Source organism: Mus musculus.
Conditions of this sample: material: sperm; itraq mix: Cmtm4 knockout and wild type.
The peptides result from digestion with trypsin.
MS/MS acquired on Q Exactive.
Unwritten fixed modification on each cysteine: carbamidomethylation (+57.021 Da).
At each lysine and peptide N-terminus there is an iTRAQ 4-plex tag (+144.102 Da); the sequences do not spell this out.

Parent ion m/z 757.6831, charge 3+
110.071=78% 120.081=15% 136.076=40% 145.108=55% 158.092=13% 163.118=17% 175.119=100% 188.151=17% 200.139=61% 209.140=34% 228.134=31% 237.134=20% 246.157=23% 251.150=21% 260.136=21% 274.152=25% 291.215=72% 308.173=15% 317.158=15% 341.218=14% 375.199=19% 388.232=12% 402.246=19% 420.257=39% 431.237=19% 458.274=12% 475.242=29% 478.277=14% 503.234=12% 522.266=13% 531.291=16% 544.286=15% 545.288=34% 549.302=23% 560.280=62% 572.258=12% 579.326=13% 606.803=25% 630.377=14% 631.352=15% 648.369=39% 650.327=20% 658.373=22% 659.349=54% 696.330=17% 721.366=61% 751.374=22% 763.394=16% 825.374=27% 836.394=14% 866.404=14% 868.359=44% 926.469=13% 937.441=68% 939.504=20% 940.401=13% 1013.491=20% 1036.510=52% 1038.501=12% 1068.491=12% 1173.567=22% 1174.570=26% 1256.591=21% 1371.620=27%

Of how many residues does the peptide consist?
The peptide is 16 residues long.

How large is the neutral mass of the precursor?
Neutral mass = 3 × (m/z − 1.00728) = 2270.027 Da.

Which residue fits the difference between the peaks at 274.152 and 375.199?
Observed 101.047, residue mass 101.048, matched to threonine (T).

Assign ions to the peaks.
175.119	y1
696.330	y6
825.374	y7
940.401	y8
606.803	y9(2+)
274.152	b1
375.199	b2
522.266	b3
650.327	b4
158.092	y1-NH3
246.157	a1
120.081	imm(F)
136.076	imm(Y)
145.108	cleaved tag

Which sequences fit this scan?
ETFQMYDKDESGYVDR (almost certain)

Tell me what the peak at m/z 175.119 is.
Ion y1 is the peak at m/z 175.119: the last residue (R), charge 1+.

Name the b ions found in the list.
b1, b2, b3 and b4.